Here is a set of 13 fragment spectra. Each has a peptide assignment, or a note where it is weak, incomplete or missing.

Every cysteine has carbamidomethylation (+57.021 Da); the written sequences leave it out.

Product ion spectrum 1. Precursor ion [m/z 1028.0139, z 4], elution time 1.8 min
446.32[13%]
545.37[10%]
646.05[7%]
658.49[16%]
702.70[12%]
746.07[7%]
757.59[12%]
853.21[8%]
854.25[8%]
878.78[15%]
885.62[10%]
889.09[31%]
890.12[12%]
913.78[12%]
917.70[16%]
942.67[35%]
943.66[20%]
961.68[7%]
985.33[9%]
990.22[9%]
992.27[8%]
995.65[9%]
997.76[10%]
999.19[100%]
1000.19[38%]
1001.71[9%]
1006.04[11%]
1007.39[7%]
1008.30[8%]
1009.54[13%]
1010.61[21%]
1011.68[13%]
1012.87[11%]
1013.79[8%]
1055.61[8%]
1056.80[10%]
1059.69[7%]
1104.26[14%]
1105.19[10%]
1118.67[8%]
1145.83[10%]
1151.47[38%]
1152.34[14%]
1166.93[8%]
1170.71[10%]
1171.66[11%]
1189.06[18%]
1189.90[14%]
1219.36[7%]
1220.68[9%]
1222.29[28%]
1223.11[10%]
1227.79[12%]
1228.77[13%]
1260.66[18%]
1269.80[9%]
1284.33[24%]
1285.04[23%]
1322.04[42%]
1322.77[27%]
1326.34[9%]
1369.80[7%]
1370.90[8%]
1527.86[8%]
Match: [+42.0106]-ISEETHHALTELSTNAGYPITETLSGSGDLGQVLVDAIK
Estimated confidence: low
Alternatives: nothing close
Peak assignments:
m/z 446.32: y4
m/z 545.37: y5
m/z 646.05: b11^2
m/z 658.49: y6
m/z 702.70: b12^2
m/z 746.07: b13^2
m/z 757.59: y7
m/z 885.62: y8
m/z 889.09: b16^2
m/z 913.78: b25^3
m/z 917.70: b17^2
m/z 942.67: y9
m/z 943.66: y9 iso1
m/z 961.68: b27^3
m/z 999.19: b18^2
m/z 1055.61: y10
m/z 1104.26: b20^2
m/z 1151.47: b33^3
m/z 1170.71: y11
m/z 1219.36: b22^2
m/z 1222.29: b35^3
m/z 1227.79: y12
m/z 1260.66: b23-H2O^2 or b36^3
m/z 1269.80: b23^2
m/z 1322.04: b38^3
m/z 1326.34: b24^2
m/z 1369.80: b25^2
m/z 1527.86: b29^2

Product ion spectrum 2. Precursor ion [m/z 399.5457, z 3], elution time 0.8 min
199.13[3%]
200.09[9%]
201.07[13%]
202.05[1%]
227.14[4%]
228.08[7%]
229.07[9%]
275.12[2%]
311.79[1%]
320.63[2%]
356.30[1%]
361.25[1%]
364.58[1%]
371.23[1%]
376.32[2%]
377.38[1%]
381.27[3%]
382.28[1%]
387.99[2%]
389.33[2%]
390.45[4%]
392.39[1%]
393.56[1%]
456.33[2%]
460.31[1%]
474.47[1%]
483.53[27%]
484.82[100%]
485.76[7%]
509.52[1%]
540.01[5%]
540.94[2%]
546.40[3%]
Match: N[+0.9840]IGISAHIDAGK
Estimated confidence: high
Alternatives: nothing close
PTMs: deamidation on N1; Monoisotopic mass: 1195.6197 Da
Peak assignments:
m/z 200.09: b4^2
m/z 201.07: a2
m/z 229.07: b2
m/z 381.27: b4-H2O
m/z 456.33: y9^2
m/z 484.82: y10^2

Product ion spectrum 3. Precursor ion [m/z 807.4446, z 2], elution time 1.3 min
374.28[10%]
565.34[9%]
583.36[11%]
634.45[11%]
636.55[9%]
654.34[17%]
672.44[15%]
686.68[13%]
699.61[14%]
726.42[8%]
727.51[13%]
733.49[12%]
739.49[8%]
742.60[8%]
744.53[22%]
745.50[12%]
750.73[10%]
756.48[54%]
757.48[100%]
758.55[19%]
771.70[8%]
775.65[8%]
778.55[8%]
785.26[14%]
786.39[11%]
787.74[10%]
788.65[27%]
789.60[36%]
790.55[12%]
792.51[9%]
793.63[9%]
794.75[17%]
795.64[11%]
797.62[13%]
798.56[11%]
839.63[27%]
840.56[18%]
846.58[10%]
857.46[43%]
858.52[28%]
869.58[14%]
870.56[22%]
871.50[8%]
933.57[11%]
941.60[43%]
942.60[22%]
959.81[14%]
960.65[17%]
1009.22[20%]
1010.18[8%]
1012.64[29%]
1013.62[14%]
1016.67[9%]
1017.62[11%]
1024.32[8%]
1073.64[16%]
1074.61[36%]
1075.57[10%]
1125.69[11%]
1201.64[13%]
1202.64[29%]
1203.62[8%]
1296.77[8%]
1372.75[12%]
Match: IQGIGAGFIPGN[+0.9840]LDLK
Estimated confidence: moderate
Alternatives: nothing close
Peak assignments:
m/z 726.42: b8-H2O
m/z 727.51: b8-NH3
m/z 739.49: y7-H2O
m/z 744.53: b8
m/z 745.50: b8 iso1
m/z 757.48: y7
m/z 758.55: y7 iso1
m/z 857.46: b9
m/z 858.52: b9 iso1
m/z 870.56: y8
m/z 871.50: y8 iso1
m/z 1017.62: y9
m/z 1074.61: y10
m/z 1075.57: y10 iso1
m/z 1202.64: y12
m/z 1203.62: y12 iso1
m/z 1372.75: y14

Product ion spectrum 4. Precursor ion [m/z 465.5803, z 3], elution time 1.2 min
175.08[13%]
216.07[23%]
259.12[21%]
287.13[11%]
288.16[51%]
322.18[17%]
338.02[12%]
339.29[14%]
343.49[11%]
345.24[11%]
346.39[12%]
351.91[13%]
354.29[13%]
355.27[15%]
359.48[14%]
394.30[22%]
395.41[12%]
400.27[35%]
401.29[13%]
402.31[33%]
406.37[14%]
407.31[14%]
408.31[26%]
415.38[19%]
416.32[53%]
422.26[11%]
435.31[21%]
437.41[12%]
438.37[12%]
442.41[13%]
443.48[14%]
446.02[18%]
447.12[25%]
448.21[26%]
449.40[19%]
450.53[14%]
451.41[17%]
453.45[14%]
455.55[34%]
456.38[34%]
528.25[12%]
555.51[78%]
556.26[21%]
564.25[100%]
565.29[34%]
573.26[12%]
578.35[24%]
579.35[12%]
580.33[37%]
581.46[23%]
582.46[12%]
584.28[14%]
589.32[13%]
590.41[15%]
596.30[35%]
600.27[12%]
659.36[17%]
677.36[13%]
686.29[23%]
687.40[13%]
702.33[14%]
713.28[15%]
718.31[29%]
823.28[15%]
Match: unidentified

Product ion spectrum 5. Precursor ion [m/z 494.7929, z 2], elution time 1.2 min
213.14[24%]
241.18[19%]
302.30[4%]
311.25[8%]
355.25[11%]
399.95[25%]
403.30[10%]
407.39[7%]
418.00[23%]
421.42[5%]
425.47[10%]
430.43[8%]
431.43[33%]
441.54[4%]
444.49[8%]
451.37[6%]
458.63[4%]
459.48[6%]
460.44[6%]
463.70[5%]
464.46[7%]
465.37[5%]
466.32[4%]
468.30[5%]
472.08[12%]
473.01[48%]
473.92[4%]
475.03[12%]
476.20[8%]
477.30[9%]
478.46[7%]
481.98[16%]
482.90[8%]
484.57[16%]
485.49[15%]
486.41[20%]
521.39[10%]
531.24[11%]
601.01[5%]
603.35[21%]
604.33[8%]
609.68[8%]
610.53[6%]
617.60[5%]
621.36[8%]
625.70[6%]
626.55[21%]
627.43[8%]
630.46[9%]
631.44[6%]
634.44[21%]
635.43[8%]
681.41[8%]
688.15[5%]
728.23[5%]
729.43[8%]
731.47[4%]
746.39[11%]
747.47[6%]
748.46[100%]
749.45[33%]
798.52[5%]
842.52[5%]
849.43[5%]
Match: [+26.0157]-TLNLNFIK
Estimated confidence: moderate
Alternatives: nothing close
Peak assignments:
m/z 213.14: a2
m/z 241.18: b2
m/z 355.25: b3
m/z 407.39: y3
m/z 431.43: y7^2
m/z 451.37: b4-NH3
m/z 468.30: b4
m/z 521.39: y4
m/z 634.44: y5
m/z 635.43: y5 iso1
m/z 729.43: b6
m/z 731.47: y6-NH3
m/z 748.46: y6
m/z 749.45: y6 iso1
m/z 842.52: b7

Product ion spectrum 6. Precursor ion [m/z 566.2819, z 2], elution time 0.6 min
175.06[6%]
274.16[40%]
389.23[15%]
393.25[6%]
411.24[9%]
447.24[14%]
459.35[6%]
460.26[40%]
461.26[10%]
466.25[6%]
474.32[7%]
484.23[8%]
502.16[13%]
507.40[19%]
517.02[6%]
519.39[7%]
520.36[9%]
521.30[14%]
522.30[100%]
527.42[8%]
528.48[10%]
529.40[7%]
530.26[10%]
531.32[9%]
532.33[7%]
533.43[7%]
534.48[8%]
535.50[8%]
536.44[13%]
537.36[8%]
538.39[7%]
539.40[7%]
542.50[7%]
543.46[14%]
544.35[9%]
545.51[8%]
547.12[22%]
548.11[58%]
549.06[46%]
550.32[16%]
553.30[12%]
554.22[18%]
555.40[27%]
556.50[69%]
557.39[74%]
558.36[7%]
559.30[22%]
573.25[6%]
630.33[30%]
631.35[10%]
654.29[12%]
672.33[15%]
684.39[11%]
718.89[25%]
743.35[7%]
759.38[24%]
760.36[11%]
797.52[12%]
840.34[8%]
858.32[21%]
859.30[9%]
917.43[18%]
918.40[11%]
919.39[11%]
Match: VDGTQ[+0.9840]AVADVR
Estimated confidence: very high
Alternatives: nothing close
PTMs: deamidation on Q5; Monoisotopic mass: 1130.5568 Da
Peak assignments:
m/z 175.06: y1
m/z 274.16: y2
m/z 389.23: y3
m/z 459.35: y9^2
m/z 460.26: y4
m/z 461.26: y4 iso1
m/z 484.23: b5-H2O
m/z 502.16: b5
m/z 517.02: y10^2
m/z 557.39: parent-H2O^2
m/z 559.30: y5
m/z 573.25: b6
m/z 630.33: y6
m/z 631.35: y6 iso1
m/z 654.29: b7-H2O
m/z 672.33: b7
m/z 743.35: b8
m/z 759.38: y7
m/z 760.36: y7 iso1
m/z 840.34: b9-H2O
m/z 858.32: b9
m/z 859.30: b9 iso1
m/z 917.43: y9
m/z 918.40: y9 iso1

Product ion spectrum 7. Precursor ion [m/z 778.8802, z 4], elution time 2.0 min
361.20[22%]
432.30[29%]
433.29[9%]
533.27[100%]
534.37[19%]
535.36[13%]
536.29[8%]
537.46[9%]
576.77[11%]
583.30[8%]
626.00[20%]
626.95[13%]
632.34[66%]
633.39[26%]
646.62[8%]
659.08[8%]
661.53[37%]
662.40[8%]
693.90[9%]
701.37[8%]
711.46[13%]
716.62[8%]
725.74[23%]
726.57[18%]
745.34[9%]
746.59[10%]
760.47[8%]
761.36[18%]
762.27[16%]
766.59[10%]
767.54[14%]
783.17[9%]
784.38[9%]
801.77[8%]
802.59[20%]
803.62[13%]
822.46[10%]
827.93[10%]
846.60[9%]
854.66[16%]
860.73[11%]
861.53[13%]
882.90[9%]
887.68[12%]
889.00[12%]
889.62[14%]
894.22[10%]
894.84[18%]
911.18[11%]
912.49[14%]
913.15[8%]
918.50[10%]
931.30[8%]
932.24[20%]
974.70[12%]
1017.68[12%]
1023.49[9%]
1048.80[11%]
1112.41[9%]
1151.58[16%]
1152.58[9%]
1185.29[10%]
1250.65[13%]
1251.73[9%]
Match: [+42.0106]-HEIISEAEAEVAEIQEQFQSGLVTAGER
Estimated confidence: moderate
Alternatives: nothing close
Peak assignments:
m/z 361.20: y3
m/z 432.30: y4
m/z 433.29: y4 iso1
m/z 533.27: y5
m/z 534.37: y5 iso1
m/z 626.00: b11^2
m/z 632.34: y6
m/z 633.39: y6 iso1
m/z 661.53: b12^2
m/z 711.46: y13^2
m/z 745.34: y7
m/z 802.59: y8
m/z 803.62: y8 iso1
m/z 822.46: b7
m/z 846.60: b15^2
m/z 889.62: y9
m/z 911.18: b16^2
m/z 932.24: y17^2
m/z 1017.68: y10
m/z 1048.80: b18^2
m/z 1151.58: b10
m/z 1152.58: b10 iso1
m/z 1250.65: b11
m/z 1251.73: b11 iso1

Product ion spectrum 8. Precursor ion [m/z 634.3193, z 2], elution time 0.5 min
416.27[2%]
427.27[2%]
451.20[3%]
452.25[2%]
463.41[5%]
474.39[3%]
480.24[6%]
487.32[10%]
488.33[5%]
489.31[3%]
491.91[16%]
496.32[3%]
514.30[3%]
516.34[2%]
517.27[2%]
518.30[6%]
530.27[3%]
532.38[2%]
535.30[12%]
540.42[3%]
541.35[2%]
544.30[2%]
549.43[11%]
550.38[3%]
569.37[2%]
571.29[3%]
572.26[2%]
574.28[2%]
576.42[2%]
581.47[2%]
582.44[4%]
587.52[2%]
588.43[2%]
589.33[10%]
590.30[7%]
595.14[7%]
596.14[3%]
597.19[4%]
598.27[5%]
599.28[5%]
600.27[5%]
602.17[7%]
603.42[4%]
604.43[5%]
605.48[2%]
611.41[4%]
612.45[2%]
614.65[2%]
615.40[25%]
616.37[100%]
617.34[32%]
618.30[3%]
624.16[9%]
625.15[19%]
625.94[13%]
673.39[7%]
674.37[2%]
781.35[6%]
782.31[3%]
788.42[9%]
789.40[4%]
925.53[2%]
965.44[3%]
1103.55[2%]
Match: no reliable match

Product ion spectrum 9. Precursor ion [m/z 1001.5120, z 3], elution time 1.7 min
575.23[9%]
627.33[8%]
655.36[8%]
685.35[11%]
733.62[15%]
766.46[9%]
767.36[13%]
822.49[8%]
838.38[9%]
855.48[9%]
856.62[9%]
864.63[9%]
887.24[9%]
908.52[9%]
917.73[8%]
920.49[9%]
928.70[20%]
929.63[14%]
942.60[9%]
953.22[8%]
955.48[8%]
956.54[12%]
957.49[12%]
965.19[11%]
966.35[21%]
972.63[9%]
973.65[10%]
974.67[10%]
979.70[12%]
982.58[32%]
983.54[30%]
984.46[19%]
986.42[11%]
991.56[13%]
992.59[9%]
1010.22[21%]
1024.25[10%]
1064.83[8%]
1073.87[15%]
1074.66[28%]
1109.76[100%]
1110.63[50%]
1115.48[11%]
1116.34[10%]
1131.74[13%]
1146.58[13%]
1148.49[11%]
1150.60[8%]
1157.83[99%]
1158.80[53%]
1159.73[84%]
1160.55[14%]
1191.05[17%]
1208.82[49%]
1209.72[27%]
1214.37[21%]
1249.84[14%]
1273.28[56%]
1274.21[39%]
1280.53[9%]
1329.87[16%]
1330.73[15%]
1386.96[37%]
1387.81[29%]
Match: TQNLEVVAQYQFDFGLRPAISYVQSK at M+1
Estimated confidence: moderate
Alternatives: TQNLEVVAQ[+0.9840]YQFDFGLRPAISYVQSK [very low]
Peak assignments for the leading candidate:
m/z 685.35: b6
m/z 733.62: y13^2
m/z 766.46: b7-H2O
m/z 855.48: b8
m/z 864.63: y15^2
m/z 928.70: y16^2
m/z 1010.22: y17^2
m/z 1109.76: y19^2
m/z 1146.58: b10
m/z 1148.49: y10
m/z 1208.82: y21^2
m/z 1273.28: y22^2
m/z 1329.87: y23^2
m/z 1386.96: y24^2

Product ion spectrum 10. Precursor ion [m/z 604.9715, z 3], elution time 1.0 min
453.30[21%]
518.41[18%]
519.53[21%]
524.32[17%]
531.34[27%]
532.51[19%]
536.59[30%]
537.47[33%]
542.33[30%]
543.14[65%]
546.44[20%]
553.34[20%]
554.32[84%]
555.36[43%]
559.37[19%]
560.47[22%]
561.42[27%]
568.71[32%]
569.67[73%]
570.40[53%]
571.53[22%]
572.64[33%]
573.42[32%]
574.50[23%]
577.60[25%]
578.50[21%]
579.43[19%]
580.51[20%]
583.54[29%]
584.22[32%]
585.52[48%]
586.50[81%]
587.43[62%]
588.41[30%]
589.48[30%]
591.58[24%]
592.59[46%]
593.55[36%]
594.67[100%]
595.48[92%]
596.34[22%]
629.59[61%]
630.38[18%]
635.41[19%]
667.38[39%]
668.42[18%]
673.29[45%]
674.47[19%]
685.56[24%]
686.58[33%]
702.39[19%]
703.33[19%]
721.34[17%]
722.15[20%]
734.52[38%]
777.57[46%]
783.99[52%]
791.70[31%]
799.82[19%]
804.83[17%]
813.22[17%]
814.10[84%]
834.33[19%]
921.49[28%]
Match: LVDITMTQNQITYDR at M+2
Estimated confidence: very high
Alternatives: nothing close
PTMs: none; Monoisotopic mass: 1809.8931 Da
Peak assignments:
m/z 453.30: y3
m/z 519.53: y8^2
m/z 524.32: b5-H2O
m/z 542.33: b5
m/z 554.32: y4
m/z 569.67: y9^2
m/z 629.59: b11^2
m/z 635.41: y10^2
m/z 667.38: y5
m/z 668.42: y5 iso1
m/z 673.29: b6
m/z 674.47: b6 iso1
m/z 799.82: y13^2

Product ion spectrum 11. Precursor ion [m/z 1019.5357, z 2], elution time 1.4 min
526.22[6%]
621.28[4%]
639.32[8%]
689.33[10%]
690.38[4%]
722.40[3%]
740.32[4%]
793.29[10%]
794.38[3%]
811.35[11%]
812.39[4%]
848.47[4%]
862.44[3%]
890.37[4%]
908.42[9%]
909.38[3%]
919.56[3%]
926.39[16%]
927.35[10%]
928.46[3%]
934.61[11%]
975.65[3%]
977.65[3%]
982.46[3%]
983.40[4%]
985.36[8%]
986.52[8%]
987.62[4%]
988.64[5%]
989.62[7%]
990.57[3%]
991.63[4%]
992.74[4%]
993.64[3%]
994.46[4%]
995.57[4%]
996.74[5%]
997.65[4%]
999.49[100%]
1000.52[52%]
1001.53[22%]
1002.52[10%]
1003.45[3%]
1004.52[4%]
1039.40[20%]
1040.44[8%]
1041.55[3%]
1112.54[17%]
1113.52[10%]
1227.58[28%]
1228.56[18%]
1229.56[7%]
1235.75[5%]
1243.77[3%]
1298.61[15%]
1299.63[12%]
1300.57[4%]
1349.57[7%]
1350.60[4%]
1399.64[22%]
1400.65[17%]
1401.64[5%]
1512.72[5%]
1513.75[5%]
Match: LGPEEITADIPNVGE[+14.0157]AALSK
Estimated confidence: very low
Alternatives: nothing close
Peak assignments:
m/z 526.22: b5
m/z 621.28: b6-H2O
m/z 639.32: b6
m/z 689.33: y7
m/z 690.38: y7 iso1
m/z 722.40: b7-H2O
m/z 740.32: b7
m/z 793.29: b8-H2O
m/z 794.38: b8-H2O iso1
m/z 811.35: b8
m/z 812.39: b8 iso1
m/z 908.42: b9-H2O
m/z 926.39: b9
m/z 927.35: b9 iso1
m/z 934.61: y18^2
m/z 982.46: y10-NH3
m/z 999.49: y10
m/z 1000.52: y10 iso1
m/z 1039.40: b10
m/z 1040.44: b10 iso1
m/z 1112.54: y11
m/z 1113.52: y11 iso1
m/z 1227.58: y12
m/z 1228.56: y12 iso1
m/z 1298.61: y13
m/z 1299.63: y13 iso1
m/z 1349.57: b13
m/z 1350.60: b13 iso1
m/z 1399.64: y14
m/z 1400.65: y14 iso1
m/z 1512.72: y15
m/z 1513.75: y15 iso1

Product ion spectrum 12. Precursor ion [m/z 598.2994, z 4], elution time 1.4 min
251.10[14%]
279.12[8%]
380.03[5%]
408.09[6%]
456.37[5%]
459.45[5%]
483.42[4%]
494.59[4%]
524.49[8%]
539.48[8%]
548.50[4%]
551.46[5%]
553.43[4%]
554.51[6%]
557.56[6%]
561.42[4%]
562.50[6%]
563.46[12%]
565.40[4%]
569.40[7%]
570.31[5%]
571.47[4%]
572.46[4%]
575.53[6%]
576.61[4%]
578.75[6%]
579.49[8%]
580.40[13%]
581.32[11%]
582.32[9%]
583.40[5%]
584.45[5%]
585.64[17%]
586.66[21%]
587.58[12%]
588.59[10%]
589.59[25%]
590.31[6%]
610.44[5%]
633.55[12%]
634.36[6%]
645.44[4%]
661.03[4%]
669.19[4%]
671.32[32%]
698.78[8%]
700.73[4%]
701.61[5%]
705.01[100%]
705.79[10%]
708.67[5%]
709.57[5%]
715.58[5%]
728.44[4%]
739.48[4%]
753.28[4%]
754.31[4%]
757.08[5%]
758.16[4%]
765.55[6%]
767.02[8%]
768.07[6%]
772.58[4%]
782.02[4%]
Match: DYTLDIHDEN[+0.9840]GKAPLLSVFGGK
Estimated confidence: high
Alternatives: nothing close
PTMs: deamidation on N10; Monoisotopic mass: 2389.1802 Da
Peak assignments:
m/z 251.10: a2
m/z 279.12: b2
m/z 633.55: y18^3
m/z 671.32: y19^3
m/z 705.01: y20^3
m/z 767.02: y15^2

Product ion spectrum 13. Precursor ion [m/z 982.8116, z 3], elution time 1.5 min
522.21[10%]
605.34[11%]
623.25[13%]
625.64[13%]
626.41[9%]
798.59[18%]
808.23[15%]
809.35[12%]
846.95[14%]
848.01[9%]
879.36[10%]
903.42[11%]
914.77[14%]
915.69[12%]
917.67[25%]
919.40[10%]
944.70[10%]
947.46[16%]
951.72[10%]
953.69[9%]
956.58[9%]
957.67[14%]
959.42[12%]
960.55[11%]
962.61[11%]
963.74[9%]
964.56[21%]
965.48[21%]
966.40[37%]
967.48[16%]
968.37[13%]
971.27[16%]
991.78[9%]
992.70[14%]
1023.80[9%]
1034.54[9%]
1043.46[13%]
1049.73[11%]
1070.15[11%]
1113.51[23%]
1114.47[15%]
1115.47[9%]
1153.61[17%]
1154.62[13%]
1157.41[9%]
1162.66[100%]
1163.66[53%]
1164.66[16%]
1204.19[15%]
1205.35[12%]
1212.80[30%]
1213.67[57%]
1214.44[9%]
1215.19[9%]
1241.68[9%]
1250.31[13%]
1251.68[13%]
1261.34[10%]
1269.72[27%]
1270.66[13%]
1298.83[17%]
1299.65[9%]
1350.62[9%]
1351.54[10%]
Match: GFGFITPEDGSKDVFVHFSAIQTN[+0.9840]GFK
Estimated confidence: moderate
Alternatives: GFGFITPEDGSKDVFVHFSAIQ[+0.9840]TNGFK [very low]
Peak assignments for the leading candidate:
m/z 522.21: b5
m/z 605.34: b6-H2O
m/z 623.25: b6
m/z 798.59: y14^2
m/z 808.23: y7
m/z 846.95: y23^3 or y15-H2O^2
m/z 879.36: y8
m/z 917.67: b17^2
m/z 964.56: b9
m/z 966.40: y9
m/z 967.48: y9 iso1
m/z 1034.54: b19^2
m/z 1049.73: y19^2
m/z 1070.15: b20^2
m/z 1113.51: y10
m/z 1114.47: y10 iso1
m/z 1162.66: y21^2
m/z 1212.80: y22^2
m/z 1269.72: y23^2
m/z 1298.83: b24^2
m/z 1351.54: b13

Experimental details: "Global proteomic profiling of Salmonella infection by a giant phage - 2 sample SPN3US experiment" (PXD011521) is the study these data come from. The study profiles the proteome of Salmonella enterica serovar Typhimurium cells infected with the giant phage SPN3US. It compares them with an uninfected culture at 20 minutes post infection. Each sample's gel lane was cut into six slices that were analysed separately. Protease: trypsin. Run on LTQ Orbitrap Velos. Fragments were measured at unit resolution, so match them within 0.5 m/z.